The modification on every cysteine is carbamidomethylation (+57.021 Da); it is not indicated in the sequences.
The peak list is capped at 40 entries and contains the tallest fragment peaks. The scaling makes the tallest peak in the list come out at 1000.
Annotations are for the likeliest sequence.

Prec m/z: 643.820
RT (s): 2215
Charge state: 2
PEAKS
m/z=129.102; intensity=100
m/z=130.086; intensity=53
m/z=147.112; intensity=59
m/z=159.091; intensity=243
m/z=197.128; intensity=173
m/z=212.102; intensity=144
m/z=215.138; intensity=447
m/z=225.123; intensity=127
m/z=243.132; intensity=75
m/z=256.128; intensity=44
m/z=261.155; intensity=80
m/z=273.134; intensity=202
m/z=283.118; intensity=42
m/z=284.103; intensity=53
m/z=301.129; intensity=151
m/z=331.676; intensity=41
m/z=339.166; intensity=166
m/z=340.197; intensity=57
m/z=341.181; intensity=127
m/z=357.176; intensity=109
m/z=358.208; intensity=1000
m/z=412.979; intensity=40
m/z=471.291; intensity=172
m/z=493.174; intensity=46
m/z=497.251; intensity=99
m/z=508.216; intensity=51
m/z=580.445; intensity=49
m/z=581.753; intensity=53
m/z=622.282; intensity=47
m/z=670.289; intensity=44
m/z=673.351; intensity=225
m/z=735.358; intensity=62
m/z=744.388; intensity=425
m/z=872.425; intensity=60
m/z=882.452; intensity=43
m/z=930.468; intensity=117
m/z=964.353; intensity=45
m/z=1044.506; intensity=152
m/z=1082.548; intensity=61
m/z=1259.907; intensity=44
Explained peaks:
147.112,y1 +K
261.155,y2 +N
358.208,y3 +P
471.291,y4 +I
673.351,y6 +SD
744.388,y7 +A
930.468,y8 +W
1044.506,y9 +N
243.132,b2 +EI
357.176,b3 +N
129.102,y1-H2O
130.086,y1-NH3
340.197,y3-H2O
341.181,y3-NH3
225.123,b2-H2O
339.166,b3-H2O
215.138,a2
212.102,internal PN
273.134,internal NW-CO
301.129,internal NW
159.091,immonium W
Peptide candidates:
1. EINWASDIPNK	near certain, 99%
Modifications: none
Matched intensity: 79%
Protein: Metallophosphoesterase (Fjoh_4929, A5FA43)
Species: Flavobacterium johnsoniae
Measured neutral mass: 1285.625 Da

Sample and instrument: The material is from Flavobacterium johnsoniae UW101. Conditions of this sample: strain: UW101; extract: SDS-PAGE gel bands, trypsin digest. Digestion was done with trypsin. The measurements were made on Orbitrap Fusion Lumos.